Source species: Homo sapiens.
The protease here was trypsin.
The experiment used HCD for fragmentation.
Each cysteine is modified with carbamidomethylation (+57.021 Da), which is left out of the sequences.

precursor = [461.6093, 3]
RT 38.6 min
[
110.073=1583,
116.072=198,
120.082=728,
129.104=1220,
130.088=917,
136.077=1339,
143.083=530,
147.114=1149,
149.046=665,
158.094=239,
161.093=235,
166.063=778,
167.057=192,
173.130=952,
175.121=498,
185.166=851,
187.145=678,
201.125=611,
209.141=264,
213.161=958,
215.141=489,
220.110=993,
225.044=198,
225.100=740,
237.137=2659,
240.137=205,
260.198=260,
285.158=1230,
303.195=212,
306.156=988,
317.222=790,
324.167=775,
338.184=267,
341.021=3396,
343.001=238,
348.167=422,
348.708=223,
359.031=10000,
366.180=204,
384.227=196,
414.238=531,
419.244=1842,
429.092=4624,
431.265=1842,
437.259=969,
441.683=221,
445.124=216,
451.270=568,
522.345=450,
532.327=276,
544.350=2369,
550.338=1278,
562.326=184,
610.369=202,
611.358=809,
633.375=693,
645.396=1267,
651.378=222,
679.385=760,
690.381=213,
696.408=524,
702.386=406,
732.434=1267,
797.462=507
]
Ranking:
1. VHSLLTSTINGIK: confident
Chemical formula: C61H107N17O19
Calculated mass: 1381.7929 Da
Error: +9.5 ppm
Explained intensity: 42%
Taxon: Homo sapiens
Neutral mass: 1381.806 Da
Residues whose order the peaks leave open: V1-H2
Peak assignments:
ion	m/z
imm. H	110.073
y1-H2O	129.104
y1-NH3	130.088
y1	147.114
a2	209.141
b2	237.137
y2	260.198
internal ING	285.158
b3-H2O	306.156
y3	317.222
b3	324.167
internal HSL	338.184
y4-NH3	414.238
b4-H2O	419.244
y4	431.265
b4	437.259
internal HSLL	451.270
a5	522.345
b5-H2O	532.327
y5	544.350
b5	550.338
b6-H2O	633.375
y6	645.396
b6	651.378
y7	732.434